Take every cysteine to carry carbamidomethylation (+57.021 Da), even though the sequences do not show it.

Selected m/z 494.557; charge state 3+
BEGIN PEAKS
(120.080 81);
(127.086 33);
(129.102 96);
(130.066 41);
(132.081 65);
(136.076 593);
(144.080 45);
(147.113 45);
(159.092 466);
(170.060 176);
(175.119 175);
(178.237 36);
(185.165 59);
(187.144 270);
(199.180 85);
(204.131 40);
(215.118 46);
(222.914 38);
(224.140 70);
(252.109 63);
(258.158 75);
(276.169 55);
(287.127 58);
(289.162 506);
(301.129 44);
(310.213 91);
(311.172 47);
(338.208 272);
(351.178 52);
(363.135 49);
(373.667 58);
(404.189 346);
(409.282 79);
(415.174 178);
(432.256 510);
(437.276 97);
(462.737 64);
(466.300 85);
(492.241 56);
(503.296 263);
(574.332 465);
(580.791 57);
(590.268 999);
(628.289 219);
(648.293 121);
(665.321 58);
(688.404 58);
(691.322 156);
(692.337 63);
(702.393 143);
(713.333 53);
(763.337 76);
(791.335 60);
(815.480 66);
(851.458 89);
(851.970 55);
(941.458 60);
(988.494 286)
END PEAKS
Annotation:
175.119: y1 +R
289.162: y2 +N
404.189: y3 +D
590.268: y4 +W
691.322: y5 +T
415.174: b3 +YNH
628.289: b5 +VN
791.335: b6 +Y
287.127: y4-NH3++
252.109: int(NH)
351.178: int(NHV)
136.076: immonium Y
159.092: immonium W
Best match: YNHVNYTWDNR
Assignment confidence: high
Next best: n/a
Mods: none; Molecular formula: C66H88N20O20; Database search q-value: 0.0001; Neutral mass: 1480.649 Da; Residues whose order the peaks leave open: Y1-H3, V4-N5

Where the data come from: Species listed for the study: Spodoptera frugiperda and Trichoplusia ni. Conditions of this sample: strain: High Five; material: cells; extract: tryptic peptides, high pH reversed-phase prefractionated; method: MaxQuant Andromeda peak list, HCD FTMS. For digestion, trypsin was used. Where isotope peaks gave a fragment's charge, it was converted to its singly charged m/z.